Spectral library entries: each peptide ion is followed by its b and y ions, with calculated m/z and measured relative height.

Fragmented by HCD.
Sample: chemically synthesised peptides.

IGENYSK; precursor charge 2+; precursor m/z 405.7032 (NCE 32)
147.113/15(y1) 171.113/9(b2) 234.145/22(y2) 397.208/15(y3)
511.251/17(y4) 640.294/9(y5) 697.315/100(y6)

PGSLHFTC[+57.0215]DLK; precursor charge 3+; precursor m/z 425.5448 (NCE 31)
147.113/71(y1) 155.081/14(b2) 242.114/18(b3) 246.632/34(b5^2)
260.197/100(y2) 320.166/12(b6^2) 355.198/17(b4) 370.690/15(b7^2)
375.224/9(y3) 392.189/3(y6^2) 450.705/5(b8^2) 460.718/28(y7^2)
492.257/45(b5) 508.219/53(b9^2) 517.260/4(y8^2) 535.254/15(y4)
560.776/4(y9^2) 589.287/43(y10^2) 636.302/39(y5) 639.325/9(b6)
740.373/6(b7) 783.371/41(y6) 920.429/10(y7) 1015.430/8(b9)

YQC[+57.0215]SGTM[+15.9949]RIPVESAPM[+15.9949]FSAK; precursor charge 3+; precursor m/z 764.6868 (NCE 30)
147.113/15(y1) 218.150/4(y2) 292.129/100(b2) 348.673/5(y6^2)
384.191/5(y7^2) 452.160/20(b3) 500.702/8(b8^2) 557.244/10(b9^2)
590.289/13(y11^2) 605.771/7(b10^2) 655.305/10(b11^2) 696.339/43(y6)
719.826/6(b12^2) 848.923/10(y15^2) 854.408/19(y8) 877.434/25(y16^2)
920.950/49(y17^2) 983.450/17(y9) 1000.966/86(y18^2) 1064.995/5(y19^2)
1082.519/9(y10) 1113.482/17(b9) 1179.571/34(y11)

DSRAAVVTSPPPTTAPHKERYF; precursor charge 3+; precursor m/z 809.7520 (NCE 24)
350.193/3(b7^2) 485.251/4(y3) 488.754/28(y7^2) 492.759/4(b10^2)
524.272/5(y8^2) 574.796/4(y9^2) 600.310/7(b6) 614.293/5(y4)
673.846/3(y11^2) 699.378/6(b7) 722.373/16(y12^2) 726.378/4(b15^2)
770.899/100(y13^2) 800.426/13(b8) 814.415/6(y14^2) 843.434/7(b17^2)
887.458/63(b9) 907.481/7(b18^2) 914.473/5(y16^2) 976.500/26(y7)
1047.537/5(y8) 1148.585/5(y9) 1346.685/8(y11) 1443.738/6(y12)

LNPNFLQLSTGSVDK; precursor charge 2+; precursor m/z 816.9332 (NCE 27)
147.113/2(y1) 228.134/8(b2) 262.140/3(y2) 325.187/1(b3)
361.208/1(y3) 439.230/1(b4) 448.240/1(y4) 467.746/1(y9^2)
505.262/3(y5) 586.298/3(b5) 597.822/1(y11^2) 606.309/4(y6)
654.843/1(y12^2) 693.341/13(y7) 699.382/2(b6) 703.370/100(y13^2)
760.391/3(y14^2) 806.425/11(y8) 827.441/1(b7) 934.484/13(y9)
940.525/1(b8) 1027.557/1(b9) 1047.568/12(y10) 1185.626/1(b11)
1194.636/8(y11) 1308.679/3(y12) 1405.732/13(y13) 1519.775/1(y14)

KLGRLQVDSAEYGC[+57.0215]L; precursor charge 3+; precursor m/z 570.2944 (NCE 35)
132.102/49(y1) 242.186/2(b2) 292.133/34(y2) 299.208/1(b3)
348.729/1(b6^2) 349.154/6(y3) 398.264/2(b7^2) 455.777/10(b8^2)
499.293/16(b9^2) 512.217/2(y4) 534.812/38(b10^2) 599.333/100(b11^2)
680.865/13(b12^2) 709.375/16(b13^2) 789.391/3(b14^2) 795.520/4(b7)
910.547/9(b8) 997.579/3(b9) 1068.616/7(b10) 1197.659/18(b11)
1417.743/2(b13)

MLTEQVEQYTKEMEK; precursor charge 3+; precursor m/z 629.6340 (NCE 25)
147.113/2(y1) 245.132/16(b2) 276.155/1(y2) 346.180/2(b3)
383.194/1(y6^2) 407.196/1(y3) 464.726/1(y7^2) 475.222/1(b4)
528.755/1(y8^2) 536.238/1(y4) 593.276/2(y9^2) 603.281/1(b5)
642.811/4(y10^2) 664.333/1(y5) 706.840/9(y11^2) 740.853/1(b12^2)
765.381/1(y6) 771.361/15(y12^2) 821.885/100(y13^2) 878.427/26(y14^2)
928.444/1(y7) 1056.503/1(y8) 1185.546/2(y9) 1284.614/1(y10)

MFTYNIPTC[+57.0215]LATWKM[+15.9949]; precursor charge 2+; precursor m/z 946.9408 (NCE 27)
166.053/2(y1) 279.116/8(b2) 294.148/12(y2) 380.164/13(b3)
480.228/7(y3) 562.267/3(y9^2) 581.275/11(y4) 618.809/1(y10^2)
652.312/6(y5) 657.270/9(b5) 757.363/1(y12^2) 765.396/2(y6)
770.354/21(b6) 807.886/2(y13^2) 867.407/1(b7) 881.421/1(y14^2)
925.427/3(y7) 1026.475/3(y8) 1123.527/100(y9) 1236.612/9(y10)
1241.569/1(b10) 1312.606/1(b11) 1350.654/10(y11) 1413.654/1(b12)
1513.718/3(y12) 1614.766/1(y13)

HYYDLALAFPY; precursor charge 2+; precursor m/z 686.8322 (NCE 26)
182.081/1(y1) 279.134/100(y2) 301.130/1(b2) 382.174/1(b6^2)
426.202/10(y3) 438.716/5(b7^2) 464.193/1(b3) 474.235/7(b8^2)
497.239/1(y4) 547.769/1(b9^2) 579.220/1(b4) 610.324/1(y5)
681.361/1(y6) 692.304/2(b5) 763.341/6(b6) 876.425/7(b7)
947.462/23(b8) 1094.531/40(b9)

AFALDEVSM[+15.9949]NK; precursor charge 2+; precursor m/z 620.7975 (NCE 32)
147.113/20(y1) 219.113/100(b2) 261.156/15(y2) 290.150/67(b3)
403.234/4(b4) 408.191/11(y3) 495.223/39(y4) 594.292/19(y5)
723.334/19(y6) 746.372/4(b7) 838.361/52(y7) 951.445/25(y8)
1022.482/32(y9)

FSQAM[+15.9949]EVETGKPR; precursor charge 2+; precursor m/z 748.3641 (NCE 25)
175.119/6(y1) 235.108/5(b2) 272.172/100(y2) 363.166/23(b3)
400.267/8(y3) 434.203/37(b4) 457.288/27(y4) 558.336/54(y5)
567.285/25(y10^2) 581.239/10(b5) 631.314/79(y11^2) 674.830/60(y12^2)
687.378/71(y6) 710.281/28(b6) 786.447/58(y7) 809.350/25(b7)
915.489/48(y8) 938.392/34(b8) 1062.525/62(y9) 1096.462/8(b10)
1133.562/71(y10) 1224.557/30(b11)

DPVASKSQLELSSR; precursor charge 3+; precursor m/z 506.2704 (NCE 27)
175.119/4(y1) 213.087/21(b2) 231.637/2(y4^2) 262.151/3(y2)
312.155/15(b3) 349.183/12(y3) 352.701/1(y6^2) 383.193/6(b4)
416.730/1(y7^2) 462.267/21(y4) 463.751/1(b9^2) 470.225/2(b5)
524.293/10(y9^2) 528.272/2(b10^2) 567.809/37(y10^2) 591.310/21(y5)
603.328/100(y11^2) 652.862/51(y12^2) 685.352/3(b7) 704.394/11(y6)
813.410/3(b8) 832.452/4(y7) 919.484/17(y8)

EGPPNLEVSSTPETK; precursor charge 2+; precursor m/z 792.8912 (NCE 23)
147.113/2(y1) 187.071/1(b2) 248.160/5(y2) 284.124/2(b3)
377.203/1(y3) 381.177/1(b4) 474.256/33(y4) 495.220/2(b5)
575.304/7(y5) 608.304/5(b6) 651.333/1(y12^2) 662.336/8(y6)
699.859/100(y13^2) 728.370/5(y14^2) 737.346/4(b7) 749.368/28(y7)
836.415/5(b8) 848.436/19(y8) 923.447/1(b9) 977.479/27(y9)
1010.479/1(b10) 1090.563/8(y10) 1111.527/3(b11) 1204.606/3(y11)
1301.658/12(y12) 1337.622/1(b13)

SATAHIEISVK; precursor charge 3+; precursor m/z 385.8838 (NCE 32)
147.113/100(y1) 159.076/46(b2) 246.181/25(y2) 333.213/34(y3)
412.219/6(b8^2) 413.245/95(y7^2) 446.297/22(y4) 448.764/19(y8^2)
468.220/3(b5) 499.287/15(y9^2) 534.806/4(y10^2) 575.340/46(y5)
581.304/6(b6) 688.424/56(y6) 710.347/4(b7) 823.431/4(b8)
825.483/18(y7) 896.520/5(y8)